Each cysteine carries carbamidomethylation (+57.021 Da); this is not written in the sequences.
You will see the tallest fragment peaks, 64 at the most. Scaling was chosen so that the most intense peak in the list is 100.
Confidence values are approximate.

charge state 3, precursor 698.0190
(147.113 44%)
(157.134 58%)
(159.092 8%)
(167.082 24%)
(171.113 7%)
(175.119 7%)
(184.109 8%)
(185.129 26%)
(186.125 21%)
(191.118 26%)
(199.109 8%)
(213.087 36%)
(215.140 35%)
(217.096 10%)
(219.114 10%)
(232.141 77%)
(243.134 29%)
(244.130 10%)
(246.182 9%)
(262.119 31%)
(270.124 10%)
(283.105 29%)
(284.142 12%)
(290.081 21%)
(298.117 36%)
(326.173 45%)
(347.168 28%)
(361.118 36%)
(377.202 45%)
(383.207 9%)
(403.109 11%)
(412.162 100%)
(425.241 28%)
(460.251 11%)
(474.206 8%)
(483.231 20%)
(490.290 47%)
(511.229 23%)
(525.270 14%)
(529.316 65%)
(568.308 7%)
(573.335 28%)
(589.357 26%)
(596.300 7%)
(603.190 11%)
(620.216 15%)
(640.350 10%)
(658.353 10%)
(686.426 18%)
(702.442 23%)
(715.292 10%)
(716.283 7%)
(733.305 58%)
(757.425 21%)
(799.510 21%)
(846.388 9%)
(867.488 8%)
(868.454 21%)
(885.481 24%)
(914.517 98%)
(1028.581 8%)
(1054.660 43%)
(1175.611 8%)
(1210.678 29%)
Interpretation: QMCEAILAFNPDLVITEK [very high, 99%]
Modified residues: only the fixed ones
Chemical formula: C92H150N22O29S2
Mass error: -1.4 ppm
Intensity explained: 33%
Bond coverage: 10 of 17
From protein: T-complex protein 1 subunit gamma (SMACR_02519, A0A8S8ZL63)
Protein positions: 277-294
Measured neutral mass: 2091.035 Da
Order not shown by the fragments: Q1-A5, A8-F9, P11-D12, T16-E17
Interpreted peaks: 147.113 y1, 326.173 internal-PDL, 361.118 internal-CEA, 377.202 y3, 403.109 b3-17, 425.241 internal-PDLV, 474.206 internal-CEAI, 490.290 y4, 589.357 y5, 603.190 b5-17, 620.216 b5, 702.442 y6, 715.292 b6-18, 716.283 b6-17, 733.305 b6, 846.388 b7, 914.517 y8, 1028.581 y9

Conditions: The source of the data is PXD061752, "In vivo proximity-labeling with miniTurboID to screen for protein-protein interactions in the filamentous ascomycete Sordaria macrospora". The sample derives from Sordaria macrospora. Proteins were subjected to digestion with trypsin. The spectra were recorded on Q Exactive HF. Note that fragments of known charge are reported as if singly charged.